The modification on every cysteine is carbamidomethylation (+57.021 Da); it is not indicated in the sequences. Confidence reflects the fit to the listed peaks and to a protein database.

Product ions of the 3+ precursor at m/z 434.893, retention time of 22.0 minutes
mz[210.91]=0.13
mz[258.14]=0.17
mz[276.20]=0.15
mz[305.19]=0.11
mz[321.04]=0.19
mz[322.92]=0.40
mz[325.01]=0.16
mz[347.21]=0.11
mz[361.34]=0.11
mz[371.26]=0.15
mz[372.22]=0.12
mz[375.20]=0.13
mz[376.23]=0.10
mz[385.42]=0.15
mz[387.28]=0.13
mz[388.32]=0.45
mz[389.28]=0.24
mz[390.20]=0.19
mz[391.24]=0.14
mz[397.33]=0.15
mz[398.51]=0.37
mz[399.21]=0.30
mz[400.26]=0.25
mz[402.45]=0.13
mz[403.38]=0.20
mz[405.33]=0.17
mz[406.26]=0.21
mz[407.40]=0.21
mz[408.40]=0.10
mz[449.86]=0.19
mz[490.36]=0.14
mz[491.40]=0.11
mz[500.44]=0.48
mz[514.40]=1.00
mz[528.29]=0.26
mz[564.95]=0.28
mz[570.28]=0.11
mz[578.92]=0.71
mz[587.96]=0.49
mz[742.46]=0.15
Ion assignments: {"276.20": "y2 +EK", "405.33": "y3 +E", "388.32": "y6++ +VDR", "399.21": "b3 +RIE", "528.29": "b4 +E", "742.46": "b6 +VD", "449.86": "b7++ +R", "514.40": "b8++ +E", "578.92": "b9++ +E", "258.14": "y2-H2O", "387.28": "y3-H2O", "371.26": "a3"}
Possible sequences:
1) RIEEVDREEK	99%
Chemical formula: C53H91N17O21; Share of listed intensity explained: 41%; Cleavages seen: 6 of 9; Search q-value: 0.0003; Protein's organism: Trypanosoma cruzi; Order not shown by the fragments: R1-E3, V5-D6

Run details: Organism: Trypanosoma cruzi Dm28c. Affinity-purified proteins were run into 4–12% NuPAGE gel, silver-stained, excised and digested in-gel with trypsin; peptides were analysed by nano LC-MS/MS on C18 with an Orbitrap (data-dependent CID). The sample: strain: Dm28c; genotype: wild type. Protein digestion was performed with trypsin. Acquired on LTQ Orbitrap XL ETD. Fragment tolerance: 0.5 m/z.